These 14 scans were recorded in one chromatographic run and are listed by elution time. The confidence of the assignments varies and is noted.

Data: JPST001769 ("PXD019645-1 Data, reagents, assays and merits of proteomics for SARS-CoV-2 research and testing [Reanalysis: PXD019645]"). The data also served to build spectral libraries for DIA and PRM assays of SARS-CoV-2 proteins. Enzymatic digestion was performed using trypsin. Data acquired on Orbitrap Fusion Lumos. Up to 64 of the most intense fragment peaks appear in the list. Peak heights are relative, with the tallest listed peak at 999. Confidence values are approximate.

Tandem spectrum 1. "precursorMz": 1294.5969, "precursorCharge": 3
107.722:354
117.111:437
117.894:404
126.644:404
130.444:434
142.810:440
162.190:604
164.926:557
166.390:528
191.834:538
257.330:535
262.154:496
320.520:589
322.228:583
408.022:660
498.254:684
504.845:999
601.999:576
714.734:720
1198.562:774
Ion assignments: nothing assigned
Call: unidentified
Precursor neutral mass: 3880.769 Da

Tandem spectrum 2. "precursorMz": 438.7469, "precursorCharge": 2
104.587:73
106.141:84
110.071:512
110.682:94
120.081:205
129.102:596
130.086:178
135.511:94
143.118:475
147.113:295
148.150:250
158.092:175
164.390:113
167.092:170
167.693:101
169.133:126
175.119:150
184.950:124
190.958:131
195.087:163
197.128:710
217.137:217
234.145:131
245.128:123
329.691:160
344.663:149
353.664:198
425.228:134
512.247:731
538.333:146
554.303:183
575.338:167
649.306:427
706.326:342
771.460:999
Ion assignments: nothing assigned
Call: no reliable match
Precursor neutral mass: 875.479 Da

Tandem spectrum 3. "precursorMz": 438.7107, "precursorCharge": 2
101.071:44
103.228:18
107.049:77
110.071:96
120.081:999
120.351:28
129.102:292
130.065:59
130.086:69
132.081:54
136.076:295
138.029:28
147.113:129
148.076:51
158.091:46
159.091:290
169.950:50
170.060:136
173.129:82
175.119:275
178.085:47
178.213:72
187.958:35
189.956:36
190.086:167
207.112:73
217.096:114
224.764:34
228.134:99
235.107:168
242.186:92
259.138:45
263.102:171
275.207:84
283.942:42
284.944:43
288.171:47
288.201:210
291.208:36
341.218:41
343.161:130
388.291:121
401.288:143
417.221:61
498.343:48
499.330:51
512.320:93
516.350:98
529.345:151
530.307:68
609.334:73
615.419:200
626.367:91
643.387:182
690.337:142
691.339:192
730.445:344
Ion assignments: nothing assigned
Call: not identified
Precursor neutral mass: 875.407 Da

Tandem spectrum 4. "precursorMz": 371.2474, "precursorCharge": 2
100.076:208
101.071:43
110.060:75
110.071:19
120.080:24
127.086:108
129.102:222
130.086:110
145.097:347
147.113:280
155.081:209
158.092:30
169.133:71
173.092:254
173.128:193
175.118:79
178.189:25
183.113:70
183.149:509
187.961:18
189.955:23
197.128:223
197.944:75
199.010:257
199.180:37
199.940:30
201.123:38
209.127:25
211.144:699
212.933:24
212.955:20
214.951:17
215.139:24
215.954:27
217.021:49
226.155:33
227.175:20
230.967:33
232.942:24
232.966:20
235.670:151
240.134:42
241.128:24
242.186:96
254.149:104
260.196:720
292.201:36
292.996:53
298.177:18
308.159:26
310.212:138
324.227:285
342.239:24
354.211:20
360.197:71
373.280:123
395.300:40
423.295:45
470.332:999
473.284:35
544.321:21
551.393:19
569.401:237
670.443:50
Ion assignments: y1+ = 147.113 | y2+ = 260.196 | y3+ = 373.280 | y4+ = 470.332 | y4++ = 235.670 | y5+ = 569.401 | y6+ = 670.443 | b2+ = 173.092 | y1-H2O+ = 129.102 | y1-NH3+ = 130.086 | y2-H2O+ = 242.186 | b2-H2O+ = 155.081 | b3-H2O+ = 254.149 | a2+ = 145.097 | internal VP-CO = 169.133 | internal TV-CO = 173.128 | internal TV-H2O = 183.113 | internal PI-CO = 183.149 | internal VP = 197.128 | internal II-CO = 199.180 | internal TV = 201.123 | internal PI = 211.144 | internal II = 227.175 | internal TVP = 298.177 | internal VPI = 310.212 | internal PII = 324.227 | internal VPII = 423.295
Call: ATVPIIK (prob. 0.95)
Precursor neutral mass: 740.480 Da
Order not fixed by the main ion series: none

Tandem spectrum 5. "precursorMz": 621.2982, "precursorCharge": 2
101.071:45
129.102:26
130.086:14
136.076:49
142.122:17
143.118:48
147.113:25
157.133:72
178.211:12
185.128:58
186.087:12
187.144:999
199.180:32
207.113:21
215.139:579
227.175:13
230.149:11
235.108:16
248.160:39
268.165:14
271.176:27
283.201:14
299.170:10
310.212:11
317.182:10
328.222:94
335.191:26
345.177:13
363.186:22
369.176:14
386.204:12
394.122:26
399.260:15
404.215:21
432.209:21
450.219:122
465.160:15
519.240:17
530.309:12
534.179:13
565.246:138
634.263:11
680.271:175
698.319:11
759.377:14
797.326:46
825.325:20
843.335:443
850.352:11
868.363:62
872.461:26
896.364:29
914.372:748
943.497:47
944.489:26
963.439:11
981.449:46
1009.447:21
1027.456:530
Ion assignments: nothing assigned
Call: no confident match
Precursor neutral mass: 1240.582 Da

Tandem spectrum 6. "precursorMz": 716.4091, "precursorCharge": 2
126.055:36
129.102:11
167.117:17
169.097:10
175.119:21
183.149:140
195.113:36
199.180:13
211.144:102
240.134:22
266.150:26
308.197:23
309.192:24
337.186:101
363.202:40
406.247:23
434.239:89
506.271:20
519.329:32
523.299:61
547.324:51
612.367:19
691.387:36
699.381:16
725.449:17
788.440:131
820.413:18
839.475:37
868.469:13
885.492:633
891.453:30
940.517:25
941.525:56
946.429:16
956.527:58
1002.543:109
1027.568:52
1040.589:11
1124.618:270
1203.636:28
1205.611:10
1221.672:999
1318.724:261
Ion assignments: nothing assigned
Call: unknown
Precursor neutral mass: 1430.804 Da

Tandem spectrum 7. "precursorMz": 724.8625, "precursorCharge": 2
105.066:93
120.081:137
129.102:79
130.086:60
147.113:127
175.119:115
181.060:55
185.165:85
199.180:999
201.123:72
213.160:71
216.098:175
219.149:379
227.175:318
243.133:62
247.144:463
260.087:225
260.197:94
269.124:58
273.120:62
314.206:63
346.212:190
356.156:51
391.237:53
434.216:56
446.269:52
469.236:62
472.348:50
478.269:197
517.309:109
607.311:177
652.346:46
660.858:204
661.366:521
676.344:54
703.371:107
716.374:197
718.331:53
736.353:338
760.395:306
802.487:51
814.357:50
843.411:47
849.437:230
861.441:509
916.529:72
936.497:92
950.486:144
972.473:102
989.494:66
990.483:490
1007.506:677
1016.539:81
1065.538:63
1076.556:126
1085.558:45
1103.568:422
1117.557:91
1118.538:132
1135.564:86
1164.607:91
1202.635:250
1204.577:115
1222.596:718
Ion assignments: y1+ = 147.113 | y4+ = 472.348 | y7+ = 802.487 | y8+ = 916.529 | y9+ = 1076.556 | b3+ = 260.087 | y1-H2O+ = 129.102 | y1-NH3+ = 130.086
Call: SGDIC[Carbamidomethyl]NAC[Carbamidomethyl]VLLVK (prob. 0.80) or none of these (prob. 0.20)
Precursor neutral mass: 1447.710 Da

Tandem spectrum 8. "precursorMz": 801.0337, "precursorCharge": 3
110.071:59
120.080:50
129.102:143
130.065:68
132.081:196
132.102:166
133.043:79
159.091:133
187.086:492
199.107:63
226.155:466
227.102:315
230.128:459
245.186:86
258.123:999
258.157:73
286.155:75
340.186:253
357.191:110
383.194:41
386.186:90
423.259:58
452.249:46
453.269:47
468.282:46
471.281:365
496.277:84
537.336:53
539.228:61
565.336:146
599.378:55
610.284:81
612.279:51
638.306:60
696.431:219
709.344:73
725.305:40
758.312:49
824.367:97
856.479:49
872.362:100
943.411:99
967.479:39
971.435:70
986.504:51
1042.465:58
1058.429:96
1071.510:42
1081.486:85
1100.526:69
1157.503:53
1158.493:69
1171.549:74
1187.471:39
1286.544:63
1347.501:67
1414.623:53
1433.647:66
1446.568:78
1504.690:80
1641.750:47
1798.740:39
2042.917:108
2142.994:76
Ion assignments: nothing assigned
Call: none found
Precursor neutral mass: 2400.079 Da

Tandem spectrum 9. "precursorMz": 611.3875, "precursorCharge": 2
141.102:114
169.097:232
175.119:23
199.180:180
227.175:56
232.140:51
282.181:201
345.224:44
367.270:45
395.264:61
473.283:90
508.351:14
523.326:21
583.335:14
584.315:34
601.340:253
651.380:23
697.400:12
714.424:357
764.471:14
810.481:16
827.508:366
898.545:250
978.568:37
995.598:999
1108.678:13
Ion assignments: y7+ = 827.508 | y10+ = 1108.678 | b3+ = 282.181 | b4+ = 395.264 | y7-NH3+ = 810.481 | a4+ = 367.270
Call: LAPLTTPKPRK (prob. 0.45) or none of these (prob. 0.55)
Precursor neutral mass: 1220.760 Da

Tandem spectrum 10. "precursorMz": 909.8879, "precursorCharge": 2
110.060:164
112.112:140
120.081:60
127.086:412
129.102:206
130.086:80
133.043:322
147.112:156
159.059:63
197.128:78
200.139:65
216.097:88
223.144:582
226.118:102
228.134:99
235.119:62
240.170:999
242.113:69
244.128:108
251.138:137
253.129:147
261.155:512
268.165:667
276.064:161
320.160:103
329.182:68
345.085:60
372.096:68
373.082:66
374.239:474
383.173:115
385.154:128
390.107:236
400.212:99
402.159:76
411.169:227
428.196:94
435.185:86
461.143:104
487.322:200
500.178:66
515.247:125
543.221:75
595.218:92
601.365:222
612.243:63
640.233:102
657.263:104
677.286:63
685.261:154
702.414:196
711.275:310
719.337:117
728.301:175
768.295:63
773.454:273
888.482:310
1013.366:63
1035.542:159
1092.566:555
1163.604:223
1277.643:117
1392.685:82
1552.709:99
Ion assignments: nothing assigned
Call: no peptide assigned
Precursor neutral mass: 1817.761 Da

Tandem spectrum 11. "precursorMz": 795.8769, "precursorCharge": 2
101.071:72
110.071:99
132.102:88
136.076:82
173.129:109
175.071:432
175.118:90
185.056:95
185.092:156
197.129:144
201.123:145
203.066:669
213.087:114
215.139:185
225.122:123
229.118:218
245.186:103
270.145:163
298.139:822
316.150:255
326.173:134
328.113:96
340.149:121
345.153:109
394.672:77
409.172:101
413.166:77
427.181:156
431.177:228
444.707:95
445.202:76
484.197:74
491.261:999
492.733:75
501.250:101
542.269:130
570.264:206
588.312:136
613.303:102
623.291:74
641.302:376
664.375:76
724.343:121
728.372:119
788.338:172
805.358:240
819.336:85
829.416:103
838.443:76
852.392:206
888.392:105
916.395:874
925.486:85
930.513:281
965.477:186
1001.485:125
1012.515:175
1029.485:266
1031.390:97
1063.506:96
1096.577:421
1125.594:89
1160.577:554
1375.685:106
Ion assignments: nothing assigned
Call: no reliable match
Precursor neutral mass: 1589.739 Da

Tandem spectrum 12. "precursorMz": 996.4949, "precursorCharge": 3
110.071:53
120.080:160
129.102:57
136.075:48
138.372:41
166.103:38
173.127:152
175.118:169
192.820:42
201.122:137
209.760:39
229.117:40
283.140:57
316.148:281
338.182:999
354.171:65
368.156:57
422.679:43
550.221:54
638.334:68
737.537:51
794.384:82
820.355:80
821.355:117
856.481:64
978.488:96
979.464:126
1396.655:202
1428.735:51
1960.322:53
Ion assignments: nothing assigned
Call: no peptide assigned
Precursor neutral mass: 2986.463 Da

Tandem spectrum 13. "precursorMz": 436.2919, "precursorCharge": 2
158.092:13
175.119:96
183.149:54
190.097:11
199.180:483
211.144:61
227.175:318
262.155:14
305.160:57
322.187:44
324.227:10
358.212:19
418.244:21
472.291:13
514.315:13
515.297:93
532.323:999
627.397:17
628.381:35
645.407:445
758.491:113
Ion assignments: y1+ = 175.119 | y2+ = 322.187 | y4+ = 532.323 | y5+ = 645.407 | y6+ = 758.491 | b2+ = 227.175 | y1-NH3+ = 158.092 | y2-NH3+ = 305.160 | y3-NH3+ = 418.244 | y4-H2O+ = 514.315 | y4-NH3+ = 515.297 | y5-NH3+ = 628.381 | a2+ = 199.180 | internal LP-CO = 183.149 | internal LP = 211.144 | internal LLP = 324.227 | internal PLF = 358.212
Call: LLLPLFR (prob. 0.70) or ILLPLFR (prob. 0.20)
Precursor neutral mass: 870.569 Da

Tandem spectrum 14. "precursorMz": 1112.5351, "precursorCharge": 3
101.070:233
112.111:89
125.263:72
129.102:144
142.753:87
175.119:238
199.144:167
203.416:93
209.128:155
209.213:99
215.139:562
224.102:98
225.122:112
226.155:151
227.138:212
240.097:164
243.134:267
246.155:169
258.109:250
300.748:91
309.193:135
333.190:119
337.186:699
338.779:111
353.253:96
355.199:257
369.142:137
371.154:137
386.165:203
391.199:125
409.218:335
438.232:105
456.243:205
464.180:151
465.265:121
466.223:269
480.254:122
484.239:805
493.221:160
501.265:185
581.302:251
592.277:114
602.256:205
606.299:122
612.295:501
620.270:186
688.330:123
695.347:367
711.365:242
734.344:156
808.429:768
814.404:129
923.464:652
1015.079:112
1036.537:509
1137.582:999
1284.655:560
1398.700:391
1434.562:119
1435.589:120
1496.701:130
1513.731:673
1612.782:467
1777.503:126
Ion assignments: nothing assigned
Call: no peptide assigned
Precursor neutral mass: 3334.583 Da